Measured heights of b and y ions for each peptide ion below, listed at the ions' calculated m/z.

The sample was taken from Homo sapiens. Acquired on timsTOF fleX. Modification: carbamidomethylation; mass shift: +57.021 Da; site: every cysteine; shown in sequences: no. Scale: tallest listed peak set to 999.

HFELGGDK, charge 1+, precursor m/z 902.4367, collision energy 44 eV
319.161	623	y3
376.183	431	y4
414.177	623	b3
489.267	503	y5
527.261	999	b4
584.283	639	b5
618.309	280	y6
756.331	512	b7
765.378	543	y7

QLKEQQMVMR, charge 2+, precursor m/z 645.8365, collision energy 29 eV
242.150	999	b2
405.228	988	y3
499.287	615	b4
664.327	977	y5
792.385	417	y6
921.428	362	y7
1049.523	538	y8
1116.554	263	b9

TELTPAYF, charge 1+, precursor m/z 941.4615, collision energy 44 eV
329.150	242	y2
344.182	273	b3
400.187	101	y3
445.229	251	b4
497.239	999	y4
598.287	977	y5
613.319	502	b6
711.371	246	y6
776.383	326	b7
840.414	299	y7

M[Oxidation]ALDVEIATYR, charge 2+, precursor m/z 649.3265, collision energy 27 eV
332.164	729	b3
338.182	476	y2
439.230	230	y3
447.191	151	b4
510.267	325	y4
546.259	484	b5
623.351	634	y5
675.302	278	b6
752.394	999	y6
788.386	365	b7
851.462	602	y7
960.471	341	b9
966.489	690	y8
1079.573	420	y9

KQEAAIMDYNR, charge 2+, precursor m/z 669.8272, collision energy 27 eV
452.225	294	y3
457.241	999	b4
698.293	740	y5
811.377	928	y6
953.451	153	y8
1082.494	646	y9
1210.552	740	y10

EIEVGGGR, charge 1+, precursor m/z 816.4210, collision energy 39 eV
445.252	840	y5
528.266	999	b5
585.288	545	b6
642.309	545	b7
687.378	840	y7

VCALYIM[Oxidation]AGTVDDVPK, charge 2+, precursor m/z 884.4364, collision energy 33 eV
343.234	999	y3
444.228	611	b4
573.288	744	y5
607.291	488	b5
720.375	100	b6
867.410	422	b7
901.463	300	y9
938.447	111	b8
1048.498	266	y10
1161.582	633	y11

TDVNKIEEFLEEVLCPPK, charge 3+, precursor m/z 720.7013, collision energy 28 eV
217.082	532	b2
244.166	765	y2
316.150	588	b3
341.218	725	y3
421.726	942	y7++
465.232	701	b8++
486.247	572	y8++
501.249	411	y4
538.767	475	b9++
542.789	628	y9++
558.288	354	b5
614.333	322	y5
616.323	370	y10++
659.830	991	b11++
671.372	258	b6
713.401	524	y6
724.351	999	b12++
773.885	653	b13++
800.415	370	b7
830.427	89	b14++
842.444	644	y7
910.443	572	b15++
929.457	419	b8
971.487	443	y8
972.511	354	y16++
1076.526	588	b9
1189.610	266	b10
1447.695	218	b12

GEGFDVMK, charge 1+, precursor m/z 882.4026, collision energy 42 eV
377.222	131	y3
492.249	583	y4
506.188	107	b5
605.257	107	b6
639.317	999	y5
696.339	999	y6
736.297	107	b7